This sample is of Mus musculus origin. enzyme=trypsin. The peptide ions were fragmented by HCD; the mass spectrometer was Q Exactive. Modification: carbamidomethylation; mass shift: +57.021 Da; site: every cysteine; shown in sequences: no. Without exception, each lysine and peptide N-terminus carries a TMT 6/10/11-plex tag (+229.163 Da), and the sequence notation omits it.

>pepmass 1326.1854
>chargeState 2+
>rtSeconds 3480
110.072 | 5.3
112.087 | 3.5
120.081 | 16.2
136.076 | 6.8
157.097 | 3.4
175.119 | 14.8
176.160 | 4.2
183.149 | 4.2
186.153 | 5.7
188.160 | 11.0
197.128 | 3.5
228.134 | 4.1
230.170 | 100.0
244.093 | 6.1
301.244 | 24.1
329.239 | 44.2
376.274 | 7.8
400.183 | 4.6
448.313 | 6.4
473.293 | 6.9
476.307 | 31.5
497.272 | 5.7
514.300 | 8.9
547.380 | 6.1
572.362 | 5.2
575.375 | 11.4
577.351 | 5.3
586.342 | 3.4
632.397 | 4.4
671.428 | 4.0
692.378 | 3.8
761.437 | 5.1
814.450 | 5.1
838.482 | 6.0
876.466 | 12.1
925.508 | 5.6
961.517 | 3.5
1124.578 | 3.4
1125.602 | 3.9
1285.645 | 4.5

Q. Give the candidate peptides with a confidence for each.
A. VFVGEDFTIECTVSPVQPLER
Match confidence: 0.99

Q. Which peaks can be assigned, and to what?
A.
m/z 175.119: y1
m/z 514.300: y4
m/z 838.482: y7
m/z 925.508: y8
m/z 1285.645: y11
m/z 329.239: b1
m/z 476.307: b2
m/z 575.375: b3
m/z 632.397: b4
m/z 761.437: b5
m/z 876.466: b6
m/z 1124.578: b8
m/z 497.272: y4-17
m/z 301.244: a1
m/z 448.313: a2
m/z 547.380: a3
m/z 157.097: int VG
m/z 197.128: int PV
m/z 228.134: int VQ
m/z 112.087: immonium R-17
m/z 120.081: immonium F
m/z 230.170: whole tag

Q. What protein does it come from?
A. Intercellular adhesion molecule 2 (Icam2, P35330), residues 124 to 144.

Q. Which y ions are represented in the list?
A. y1, y4, y7, y8 and y11.